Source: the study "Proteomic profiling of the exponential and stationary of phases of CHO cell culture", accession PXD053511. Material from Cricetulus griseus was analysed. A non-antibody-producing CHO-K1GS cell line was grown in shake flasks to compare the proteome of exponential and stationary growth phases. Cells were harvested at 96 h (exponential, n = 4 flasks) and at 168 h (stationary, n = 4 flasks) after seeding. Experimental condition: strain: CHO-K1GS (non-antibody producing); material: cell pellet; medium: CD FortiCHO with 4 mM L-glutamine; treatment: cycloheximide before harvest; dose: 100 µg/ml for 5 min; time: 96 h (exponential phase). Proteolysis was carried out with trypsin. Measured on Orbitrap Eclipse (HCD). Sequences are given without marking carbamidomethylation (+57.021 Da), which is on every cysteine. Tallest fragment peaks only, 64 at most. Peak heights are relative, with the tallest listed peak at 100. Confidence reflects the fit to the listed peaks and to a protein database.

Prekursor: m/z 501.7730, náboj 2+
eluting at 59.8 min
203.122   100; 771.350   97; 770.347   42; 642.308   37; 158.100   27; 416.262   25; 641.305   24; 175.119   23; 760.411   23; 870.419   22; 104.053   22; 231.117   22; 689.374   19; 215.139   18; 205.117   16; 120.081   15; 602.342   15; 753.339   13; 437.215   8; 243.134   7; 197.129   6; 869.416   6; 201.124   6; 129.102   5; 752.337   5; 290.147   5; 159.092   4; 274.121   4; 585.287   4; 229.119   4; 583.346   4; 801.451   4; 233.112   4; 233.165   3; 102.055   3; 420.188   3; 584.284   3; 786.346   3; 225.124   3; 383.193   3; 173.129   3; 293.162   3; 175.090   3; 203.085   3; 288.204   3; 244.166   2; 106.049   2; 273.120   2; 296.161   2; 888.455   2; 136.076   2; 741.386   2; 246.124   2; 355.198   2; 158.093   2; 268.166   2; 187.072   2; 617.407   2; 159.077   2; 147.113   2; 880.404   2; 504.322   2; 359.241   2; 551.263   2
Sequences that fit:
* ELASWGALR (confidence 99%)
Precursor neutral mass: 1001.531 Da
Matched peaks:
175.119  y1
288.204  y2
359.241  y3
416.262  y4
602.342  y5
689.374  y6
760.411  y7
243.134  b2
158.093  y1-NH3
293.162  y5-NH3++
225.124  b2-H2O
296.161  b3-H2O
383.193  b4-H2O
102.055  a1
215.139  a2
159.092  imm W
Likely also present: MVEGFFDR (2+, m/z 500.73): b2 231.117, y2 290.147, y3 437.215, y4 584.284, y5 641.305, y6 770.347, y7 869.416